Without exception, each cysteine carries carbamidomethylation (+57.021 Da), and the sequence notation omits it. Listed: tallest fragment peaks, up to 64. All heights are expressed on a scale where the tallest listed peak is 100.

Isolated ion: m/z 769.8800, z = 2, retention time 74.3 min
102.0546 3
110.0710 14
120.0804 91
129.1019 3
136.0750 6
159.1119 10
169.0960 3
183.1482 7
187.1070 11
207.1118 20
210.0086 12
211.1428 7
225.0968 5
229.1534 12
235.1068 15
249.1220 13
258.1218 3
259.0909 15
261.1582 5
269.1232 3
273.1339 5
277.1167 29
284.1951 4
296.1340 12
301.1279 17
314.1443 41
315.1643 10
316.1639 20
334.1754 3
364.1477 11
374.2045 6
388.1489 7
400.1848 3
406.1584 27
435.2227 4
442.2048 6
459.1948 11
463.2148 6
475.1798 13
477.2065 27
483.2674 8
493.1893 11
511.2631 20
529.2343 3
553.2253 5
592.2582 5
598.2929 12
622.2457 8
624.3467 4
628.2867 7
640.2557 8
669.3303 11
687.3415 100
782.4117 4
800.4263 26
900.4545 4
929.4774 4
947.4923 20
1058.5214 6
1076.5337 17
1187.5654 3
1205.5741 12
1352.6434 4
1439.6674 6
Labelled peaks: 687.3415 [y6], 120.0804 [imm F], 314.1443 [y3], 277.1167 [int(FE)], 477.2065 [y4], 406.1584 [int(FEE)], 800.4263 [y7], 207.1118 [int(SF-CO)], 947.4923 [y8], 316.1639 [b3-H2O], 511.2631 [int(PIYH)], 1076.5337 [y9], 301.1279 [int(YH)], 235.1068 [int(SF)], 259.0909 [int(EE)], 110.0710 [imm H], 249.1220 [int(FE-CO)], 1205.5741 [y10], 296.1340 [y3-H2O], 598.2929 [int(PIYHS)], 364.1477 [int(SFE)], 669.3303 [y6-H2O], 493.1893 [int(SFEE)], 459.1948 [y4-H2O], 187.1070 [b2], 159.1119 [a2], 211.1428 [int(LP)], 388.1489 [int(FEE-H2O)], 183.1482 [int(LP-CO)], 136.0750 [imm Y], 1439.6674 [y12], 374.2045 [int(PIY)], 1058.5214 [y9-H2O], 463.2148 [b4], 225.0968 [int(HS)], 553.2253 [int(FEEF)], 592.2582 [b5], 261.1582 [int(FL)], 273.1339 [int(YH-CO)], 1352.6434 [y11], 435.2227 [a4], 929.4774 [y8-H2O], 782.4117 [y7-H2O], 1187.5654 [y10-H2O], 102.0546 [imm E], 169.0960 [b2-H2O], 334.1754 [b3]
Best candidate: VSFEEFLPIYHSA
Estimated probability: 99%
Modifications: none; Elemental formula: C74H103N15O21; Precursor mass error: +0.1 ppm; Share of listed intensity explained: 87%; Backbone bonds with an ion: 9 of 12; Observed mass: 1537.745 Da; Peptide ends: one end was not made by the enzyme; Order not shown by the fragments: P8-I9, H11-A13

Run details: The sample analysed here came from Actinia fragacea. Proteome survey of the sea anemone Actinia fragacea, comparing the venomous nematocyst extract with four tissues (acrorhagi, tentacles, mesenteric filaments, column) and mucus secretion. Nematocysts were isolated from pooled tentacles of specimen batches, and tissues and mucus were dissected from three specimens, to catalogue toxins, antimicrobial peptides and other bioactive proteins. Conditions of this sample: extract: SDT buffer protein extract, trypsin digest. Digestion protease: trypsin. Data acquired on Q Exactive HF.